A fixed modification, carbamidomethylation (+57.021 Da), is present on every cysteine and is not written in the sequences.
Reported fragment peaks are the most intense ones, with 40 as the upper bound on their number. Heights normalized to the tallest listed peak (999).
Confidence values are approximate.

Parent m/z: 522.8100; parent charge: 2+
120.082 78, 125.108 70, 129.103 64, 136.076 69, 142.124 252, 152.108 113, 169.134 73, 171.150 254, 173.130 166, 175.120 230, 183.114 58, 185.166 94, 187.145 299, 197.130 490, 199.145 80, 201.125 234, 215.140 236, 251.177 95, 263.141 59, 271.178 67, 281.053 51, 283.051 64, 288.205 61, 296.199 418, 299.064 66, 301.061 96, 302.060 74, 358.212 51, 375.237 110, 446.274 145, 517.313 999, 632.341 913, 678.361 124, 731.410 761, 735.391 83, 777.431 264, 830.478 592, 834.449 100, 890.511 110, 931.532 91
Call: LTVVDAASLR [99%]
PTMs: none | Formula: C45H81N13O15 | Calculated mass: 1043.5975 Da | Error: +7.6 ppm | Bond coverage: 9 of 9 | From protein: Mitochondrial fission factor (MFF, Q9GZY8)
Ions assigned:
internal-VV-CO 171.150
internal-TV-CO 173.130
y1 175.120
internal-TV-H2O 183.114
a2 187.145
b2-H2O 197.130
internal-VV 199.145
internal-TV 201.125
b2 215.140
y2-NH3 271.178
y2 288.205
b3-H2O 296.199
y3-NH3 358.212
y3 375.237
y4 446.274
y5 517.313
y6 632.341
y7 731.410
y8 830.478
y9 931.532

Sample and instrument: Source species: Homo sapiens. Fragmentation type: HCD.